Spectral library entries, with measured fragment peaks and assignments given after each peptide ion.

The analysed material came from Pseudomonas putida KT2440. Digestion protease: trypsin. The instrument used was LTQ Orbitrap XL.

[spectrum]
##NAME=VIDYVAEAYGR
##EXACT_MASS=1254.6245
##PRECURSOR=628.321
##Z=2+
|| m/z (Th) || RA % || assignment ||
|| 110.071 || 14 ||  ||
|| 129.102 || 45 ||  ||
|| 134.993 || 37 ||  ||
|| 136.076 || 15 || immonium Y ||
|| 147.113 || 5 ||  ||
|| 159.112 || 17 ||  ||
|| 175.119 || 4 || y1 ||
|| 185.165 || 100 || a2 ||
|| 187.107 || 8 ||  ||
|| 187.144 || 25 ||  ||
|| 210.024 || 26 ||  ||
|| 213.160 || 27 || b2 ||
|| 215.138 || 4 ||  ||
|| 258.145 || 4 ||  ||
|| 328.186 || 33 || b3 ||
|| 358.143 || 10 ||  ||
|| 466.237 || 9 || y4 ||
|| 557.302 || 62 ||  ||
|| 595.286 || 4 || y5 ||
|| 666.321 || 62 || y6 ||
|| 765.382 || 28 || y7 ||
|| 928.454 || 15 || y8 ||
|| 1043.479 || 73 || y9 ||
Confidence: 99%

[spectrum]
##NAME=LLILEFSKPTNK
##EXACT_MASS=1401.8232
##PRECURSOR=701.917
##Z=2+
|| m/z (Th) || RA % || assignment ||
|| 110.071 || 21 ||  ||
|| 120.080 || 5 || immonium F ||
|| 129.102 || 6 || y1-18 ||
|| 199.180 || 56 || a2 ||
|| 227.175 || 100 || b2 ||
|| 232.140 || 8 ||  ||
|| 340.258 || 30 || b3 ||
|| 356.218 || 3 || int ILE ||
|| 459.255 || 31 || y4 ||
|| 461.209 || 10 ||  ||
|| 532.295 || 10 || y9^2+ ||
|| 576.236 || 20 ||  ||
|| 588.829 || 16 || y10^2+ ||
|| 615.935 || 3 ||  ||
|| 674.378 || 6 || y6 ||
|| 689.317 || 9 ||  ||
|| 821.447 || 23 || y7 ||
|| 950.489 || 31 || y8 ||
|| 1063.576 || 33 || y9 ||
|| 1176.650 || 14 || y10 ||
Confidence: 99%